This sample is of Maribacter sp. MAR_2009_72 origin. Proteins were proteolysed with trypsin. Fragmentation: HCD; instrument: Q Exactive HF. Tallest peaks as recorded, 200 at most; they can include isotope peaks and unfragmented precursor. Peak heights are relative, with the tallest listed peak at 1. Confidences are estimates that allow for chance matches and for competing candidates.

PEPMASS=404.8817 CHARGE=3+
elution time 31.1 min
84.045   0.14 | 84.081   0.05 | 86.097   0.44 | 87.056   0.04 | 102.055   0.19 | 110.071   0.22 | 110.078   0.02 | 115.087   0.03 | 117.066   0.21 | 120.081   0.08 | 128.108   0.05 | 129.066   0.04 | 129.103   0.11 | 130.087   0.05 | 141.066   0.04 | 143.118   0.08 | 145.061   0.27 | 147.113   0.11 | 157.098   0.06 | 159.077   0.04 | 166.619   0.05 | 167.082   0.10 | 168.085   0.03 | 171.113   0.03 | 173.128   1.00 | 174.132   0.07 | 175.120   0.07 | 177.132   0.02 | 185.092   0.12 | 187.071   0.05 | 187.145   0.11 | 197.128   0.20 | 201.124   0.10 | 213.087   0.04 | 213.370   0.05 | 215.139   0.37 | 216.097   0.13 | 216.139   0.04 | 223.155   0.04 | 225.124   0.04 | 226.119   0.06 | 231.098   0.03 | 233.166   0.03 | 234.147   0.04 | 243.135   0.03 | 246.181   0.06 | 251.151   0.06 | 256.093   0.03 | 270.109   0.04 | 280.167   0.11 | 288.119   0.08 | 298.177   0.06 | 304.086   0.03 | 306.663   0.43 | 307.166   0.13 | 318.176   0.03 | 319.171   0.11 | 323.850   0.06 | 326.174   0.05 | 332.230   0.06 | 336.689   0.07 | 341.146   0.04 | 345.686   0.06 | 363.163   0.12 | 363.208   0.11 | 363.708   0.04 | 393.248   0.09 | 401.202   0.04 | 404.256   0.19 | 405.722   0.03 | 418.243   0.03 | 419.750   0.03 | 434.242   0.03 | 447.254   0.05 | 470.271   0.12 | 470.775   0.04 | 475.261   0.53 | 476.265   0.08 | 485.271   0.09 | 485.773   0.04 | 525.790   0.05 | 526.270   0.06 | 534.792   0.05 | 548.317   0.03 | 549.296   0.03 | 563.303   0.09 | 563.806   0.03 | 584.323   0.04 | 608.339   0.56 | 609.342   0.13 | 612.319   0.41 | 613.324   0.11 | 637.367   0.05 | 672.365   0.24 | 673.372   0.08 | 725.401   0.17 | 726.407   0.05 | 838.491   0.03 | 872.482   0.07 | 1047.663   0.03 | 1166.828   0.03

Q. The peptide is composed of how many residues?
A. A total of 12 residues.

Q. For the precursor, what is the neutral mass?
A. Taking the proton mass 1.00728 off the m/z and then multiplying by 3 gives 1211.623 Da.

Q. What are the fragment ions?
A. 175.120 (y1) | 319.171 (y3) | 418.243 (y4) | 475.261 (y5) | 612.319 (y6) | 306.663 (y6 2+) | 725.401 (y7) | 363.208 (y7 2+) | 838.491 (y8) | 419.750 (y8 2+) | 470.271 (y9 2+) | 534.792 (y10 2+) | 563.303 (y11 2+) | 145.061 (b2) | 525.790 (y10-H2O 2+) | 256.093 (b3-H2O) | 117.066 (a2) | 270.109 (GET-H2O internal) | 288.119 (GET internal) | 401.202 (GETL internal) | 84.045 (imm. E-H2O) | 86.097 (imm. L/I) | 102.055 (imm. E) | 110.071 (imm. H) | 307.166 (y6 2+ M+1) | 363.708 (y7 2+ M+1) | 470.775 (y9 2+ M+1) | 476.265 (y5 M+1) | 563.806 (y11 2+ M+1) | 613.324 (y6 M+1) | 726.407 (y7 M+1)

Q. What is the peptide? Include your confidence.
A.
1. SGETLLHGVSGR [firm, 99%]

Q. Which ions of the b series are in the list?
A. b2.

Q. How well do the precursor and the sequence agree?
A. Error -2.1 ppm vs. calculated m/z 404.8826.

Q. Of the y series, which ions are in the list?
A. y1, y3, y4, y5, y6, y7, y8, y9, y10 and y11.